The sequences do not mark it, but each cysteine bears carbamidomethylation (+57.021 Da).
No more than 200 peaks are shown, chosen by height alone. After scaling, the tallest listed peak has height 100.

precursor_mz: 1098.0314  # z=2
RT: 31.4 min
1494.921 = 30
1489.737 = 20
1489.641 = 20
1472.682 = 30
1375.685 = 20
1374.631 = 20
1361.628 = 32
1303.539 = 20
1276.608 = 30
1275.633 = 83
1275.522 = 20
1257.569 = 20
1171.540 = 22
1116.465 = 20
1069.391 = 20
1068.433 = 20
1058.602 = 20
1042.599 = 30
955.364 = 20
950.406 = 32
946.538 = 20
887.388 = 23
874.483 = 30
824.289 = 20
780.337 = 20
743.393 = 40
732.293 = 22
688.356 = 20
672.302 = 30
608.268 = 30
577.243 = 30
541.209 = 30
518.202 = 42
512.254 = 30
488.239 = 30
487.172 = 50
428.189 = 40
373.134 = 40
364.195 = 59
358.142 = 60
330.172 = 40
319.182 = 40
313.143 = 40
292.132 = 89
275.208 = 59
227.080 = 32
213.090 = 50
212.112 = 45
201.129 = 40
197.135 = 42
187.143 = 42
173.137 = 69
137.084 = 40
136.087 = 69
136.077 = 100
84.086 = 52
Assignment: SLYQTLDVSENANQDEIKK
Probability correct: 0.90
Molecular formula: C93H151N25O36
Calculated mass: 2194.0754 Da
Intensity explained: 35%
Bond coverage: 6 of 18
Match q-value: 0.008
Source protein: DnaJ domain-containing protein (HGK51_02150, A0ABD7CBY8)
Order not shown by the fragments: S1-L2, Q4-L6, D7-V8, S9-A12, N13-I17
What each peak is:
275.208 → y2 +KK
874.483 → y7
1275.633 → y11
1489.737 → y13 +DV
201.129 → b2 +SL
364.195 → b3 +Y
743.393 → y6-NH3
1171.540 → y10-NH3
1472.682 → y13-NH3
688.356 → b6-H2O
173.137 → a2
330.172 → internal TLD
358.142 → internal NQD
428.189 → internal NANQ
136.077 → imm. Y

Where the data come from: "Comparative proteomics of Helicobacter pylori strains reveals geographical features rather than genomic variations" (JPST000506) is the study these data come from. Digestion of the proteins employed trypsin.